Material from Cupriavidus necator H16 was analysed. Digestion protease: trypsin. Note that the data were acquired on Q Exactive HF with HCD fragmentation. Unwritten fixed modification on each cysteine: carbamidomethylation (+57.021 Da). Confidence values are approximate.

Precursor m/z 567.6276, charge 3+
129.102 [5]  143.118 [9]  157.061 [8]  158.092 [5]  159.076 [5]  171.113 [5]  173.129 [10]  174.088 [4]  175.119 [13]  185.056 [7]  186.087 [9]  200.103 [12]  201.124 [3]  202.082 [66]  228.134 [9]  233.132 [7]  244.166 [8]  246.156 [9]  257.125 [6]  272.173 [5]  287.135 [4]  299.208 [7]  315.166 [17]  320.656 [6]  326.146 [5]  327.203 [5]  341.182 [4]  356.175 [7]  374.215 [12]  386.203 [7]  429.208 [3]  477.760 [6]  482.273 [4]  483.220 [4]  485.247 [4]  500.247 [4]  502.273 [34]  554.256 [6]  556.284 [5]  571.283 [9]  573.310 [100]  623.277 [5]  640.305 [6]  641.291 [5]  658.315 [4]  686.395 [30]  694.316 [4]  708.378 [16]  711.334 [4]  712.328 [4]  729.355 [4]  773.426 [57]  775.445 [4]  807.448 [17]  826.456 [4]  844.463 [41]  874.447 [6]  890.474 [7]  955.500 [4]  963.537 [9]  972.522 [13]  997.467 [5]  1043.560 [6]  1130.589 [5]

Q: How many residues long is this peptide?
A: Number of residues: 17.

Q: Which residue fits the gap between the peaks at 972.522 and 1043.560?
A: The two peaks differ by 71.038; this matches alanine (A), residue mass 71.037.

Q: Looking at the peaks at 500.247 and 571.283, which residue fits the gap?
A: Between the peaks lies a gap of 71.036, matching alanine (A), for which the residue mass is 71.037.

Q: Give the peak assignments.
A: 175.12 y1 +R | 246.16 y2 +A | 374.22 y3 +Q | 502.27 y4 +Q | 573.31 y5 +A | 686.40 y6 +I | 773.43 y7 +S | 844.46 y8 +A | 972.52 y9 +Q | 1043.56 y10 +A | 1130.59 y11 +S | 202.08 b2 +SN | 315.17 b3 +I | 386.20 b4 +A | 500.25 b5 +N | 571.28 b6 +A | 658.32 b7 +S | 729.36 b8 +A | 158.09 y1-17 | 485.25 y4-17 | 556.28 y5-17 | 826.46 y8-18 | 955.50 y9-17 | 477.76 y9-18^2+ | 185.06 b2-17 | 483.22 b5-17 | 554.26 b6-17 | 640.31 b7-18 | 641.29 b7-17 | 712.33 b8-17 | 997.47 b11-18 | 174.09 a2 | 159.08 int(AS) | 173.13 int(SI-28) | 186.09 int(AN) | 200.10 int(AQ) | 201.12 int(SI) | 228.13 int(NI) | 257.13 int(QQ) | 287.14 int(SAQ)

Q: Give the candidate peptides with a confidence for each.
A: SNIANASAQASIAQQAR (prob. 99%)

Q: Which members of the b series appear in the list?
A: b2, b3, b4, b5, b6, b7 and b8.

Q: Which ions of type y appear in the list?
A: y1, y2, y3, y4, y5, y6, y7, y8, y9, y10 and y11.

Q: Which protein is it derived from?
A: MoxR family ATPase (H16_A1118, Q0KCL2), residues 2 to 18.